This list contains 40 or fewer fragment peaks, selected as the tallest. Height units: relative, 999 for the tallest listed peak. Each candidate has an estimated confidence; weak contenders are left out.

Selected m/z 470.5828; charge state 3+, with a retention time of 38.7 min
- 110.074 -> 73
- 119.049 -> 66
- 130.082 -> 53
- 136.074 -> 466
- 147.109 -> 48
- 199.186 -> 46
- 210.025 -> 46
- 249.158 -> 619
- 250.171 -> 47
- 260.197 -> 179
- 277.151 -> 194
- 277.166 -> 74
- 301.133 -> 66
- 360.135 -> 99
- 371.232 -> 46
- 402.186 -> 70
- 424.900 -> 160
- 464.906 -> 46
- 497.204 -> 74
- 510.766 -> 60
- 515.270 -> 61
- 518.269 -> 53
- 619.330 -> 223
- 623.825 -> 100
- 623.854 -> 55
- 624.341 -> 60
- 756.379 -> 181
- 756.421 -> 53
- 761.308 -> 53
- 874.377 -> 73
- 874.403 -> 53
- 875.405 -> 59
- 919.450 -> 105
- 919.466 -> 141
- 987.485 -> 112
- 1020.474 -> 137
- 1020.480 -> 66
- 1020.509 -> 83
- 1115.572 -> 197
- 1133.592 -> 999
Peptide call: YLLTYHTEEIK
Assignment confidence: secure
Mods: none; Monoisotopic mass: 1408.7238 Da; Matched intensity: 63%; Cleavages seen: 6 of 10; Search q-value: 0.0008; Order not fixed by the main ion series: Y1-L2, T7-E9, I10-K11
Annotation:
110.074: imm(H)
136.074: imm(Y)
249.158: a2
260.197: y2
277.151: b2
371.232: y3-H2O
464.906: parent-NH3^3
619.330: y5
756.379: y6
919.450: y7
1020.509: y8
1115.572: y9-H2O
1133.592: y9

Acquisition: Digestion protease: trypsin.